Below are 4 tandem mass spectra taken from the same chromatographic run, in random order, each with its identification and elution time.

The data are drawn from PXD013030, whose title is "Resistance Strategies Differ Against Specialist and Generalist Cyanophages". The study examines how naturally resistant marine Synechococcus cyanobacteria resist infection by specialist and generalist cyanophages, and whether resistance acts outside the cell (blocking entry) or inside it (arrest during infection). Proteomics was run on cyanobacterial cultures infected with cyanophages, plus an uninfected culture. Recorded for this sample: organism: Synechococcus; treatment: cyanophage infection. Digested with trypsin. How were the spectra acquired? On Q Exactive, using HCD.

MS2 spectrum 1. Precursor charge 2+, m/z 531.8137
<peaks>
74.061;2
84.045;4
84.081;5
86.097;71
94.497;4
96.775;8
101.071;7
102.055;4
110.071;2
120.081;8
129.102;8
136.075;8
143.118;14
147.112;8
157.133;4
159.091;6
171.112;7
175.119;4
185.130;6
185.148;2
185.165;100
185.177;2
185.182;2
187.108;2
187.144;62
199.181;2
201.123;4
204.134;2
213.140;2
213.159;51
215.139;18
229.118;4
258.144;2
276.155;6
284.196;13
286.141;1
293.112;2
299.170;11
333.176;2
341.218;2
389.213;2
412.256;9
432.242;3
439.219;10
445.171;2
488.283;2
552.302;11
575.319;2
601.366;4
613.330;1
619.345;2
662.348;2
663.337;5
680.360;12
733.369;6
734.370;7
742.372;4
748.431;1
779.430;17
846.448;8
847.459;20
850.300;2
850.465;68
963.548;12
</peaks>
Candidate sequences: {"VLAVQLYEK": "99%"}
Ions assigned: 84.045 imm E-H2O, 84.081 imm K-NH3, 86.097 imm L/I, 101.071 imm Q, 102.055 imm E, 129.102 y1-H2O, 136.075 imm Y, 143.118 int AV-CO, 147.112 y1, 157.133 int LA-CO, 171.112 int AV, 185.130 int LA, 185.165 a2, 213.159 b2, 258.144 y2-H2O, 276.155 y2, 284.196 b3, 293.112 int YE, 299.170 int AVQ, 341.218 int VQL, 412.256 int LAVQ, 439.219 y3, 552.302 y4, 662.348 y5-H2O, 663.337 y5-NH3, 680.360 y5, 779.430 y6, 850.465 y7, 963.548 y8
Eluted at 128.9 min

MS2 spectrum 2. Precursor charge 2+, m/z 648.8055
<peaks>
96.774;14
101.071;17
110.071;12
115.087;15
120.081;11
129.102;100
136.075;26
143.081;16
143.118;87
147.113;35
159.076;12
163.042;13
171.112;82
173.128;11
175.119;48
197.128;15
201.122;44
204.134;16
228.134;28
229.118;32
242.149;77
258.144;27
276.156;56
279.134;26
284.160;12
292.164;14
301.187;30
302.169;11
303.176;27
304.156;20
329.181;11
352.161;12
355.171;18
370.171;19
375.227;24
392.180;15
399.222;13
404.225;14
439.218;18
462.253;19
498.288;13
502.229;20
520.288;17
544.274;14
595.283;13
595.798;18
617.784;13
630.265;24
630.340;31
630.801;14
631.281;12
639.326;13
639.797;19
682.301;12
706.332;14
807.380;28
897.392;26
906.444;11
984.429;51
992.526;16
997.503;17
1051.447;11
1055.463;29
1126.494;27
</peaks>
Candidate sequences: {"GLAASSQNEYKE": "99%"}
Ions assigned: 101.071 imm Q, 136.075 imm Y, 143.118 a2, 171.112 b2, 242.149 b3, 258.144 y2-H2O, 276.156 y2, 439.218 y3, 639.797 precursor-H2O^2, 682.301 y5, 897.392 y7, 984.429 y8, 1055.463 y9, 1126.494 y10
Eluted at 68.9 min

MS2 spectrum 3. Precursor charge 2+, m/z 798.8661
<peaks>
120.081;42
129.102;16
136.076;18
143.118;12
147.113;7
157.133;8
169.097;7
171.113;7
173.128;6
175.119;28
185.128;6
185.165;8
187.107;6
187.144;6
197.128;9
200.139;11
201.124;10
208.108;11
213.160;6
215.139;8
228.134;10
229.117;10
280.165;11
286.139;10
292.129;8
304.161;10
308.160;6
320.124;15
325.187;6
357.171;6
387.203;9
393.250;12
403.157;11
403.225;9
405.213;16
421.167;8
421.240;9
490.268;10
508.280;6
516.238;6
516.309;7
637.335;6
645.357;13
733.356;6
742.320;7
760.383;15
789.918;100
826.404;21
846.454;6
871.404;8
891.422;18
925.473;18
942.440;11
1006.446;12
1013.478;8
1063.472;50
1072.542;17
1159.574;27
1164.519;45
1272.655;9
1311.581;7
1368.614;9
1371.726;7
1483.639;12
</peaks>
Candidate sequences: {"IN(+0.98)GFTGDMDELVER": "99%"}
Ions assigned: 120.081 imm F, 175.119 y1, 201.124 a2, 229.117 b2, 286.139 b3, 304.161 y2, 320.124 int N(+0.98)GF, 403.225 y3, 516.309 y4, 645.357 y5, 742.320 y13^2, 760.383 y6, 891.422 y7, 1006.446 y8, 1063.472 y9, 1164.519 y10, 1311.581 y11, 1368.614 y12, 1483.639 y13
Eluted at 174.2 min

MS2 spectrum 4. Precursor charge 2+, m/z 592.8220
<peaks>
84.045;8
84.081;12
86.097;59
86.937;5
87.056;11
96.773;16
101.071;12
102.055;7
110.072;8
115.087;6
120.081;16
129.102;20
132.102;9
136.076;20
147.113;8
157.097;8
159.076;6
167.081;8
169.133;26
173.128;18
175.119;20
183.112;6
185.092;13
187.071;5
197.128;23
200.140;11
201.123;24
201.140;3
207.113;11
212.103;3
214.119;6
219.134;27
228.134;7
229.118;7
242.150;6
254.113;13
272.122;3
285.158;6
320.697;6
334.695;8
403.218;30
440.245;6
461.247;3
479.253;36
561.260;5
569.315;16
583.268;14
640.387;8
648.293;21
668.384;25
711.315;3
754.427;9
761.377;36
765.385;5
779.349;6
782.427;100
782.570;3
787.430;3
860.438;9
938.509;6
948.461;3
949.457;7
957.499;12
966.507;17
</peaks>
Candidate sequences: {"RIGQNVNPSSI": "99%"}
Ions assigned: 84.045 imm Q-NH3, 86.097 imm L/I, 87.056 imm N, 101.071 imm Q, 132.102 y1, 201.123 y2-H2O, 219.134 y2, 254.113 int PSS-H2O, 272.122 int PSS, 285.158 b5^2, 334.695 b6^2, 403.218 y4, 440.245 b8^2, 569.315 b5, 640.387 a6, 668.384 b6, 754.427 a7, 782.427 b7, 938.509 a9, 966.507 b9
Eluted at 98.7 min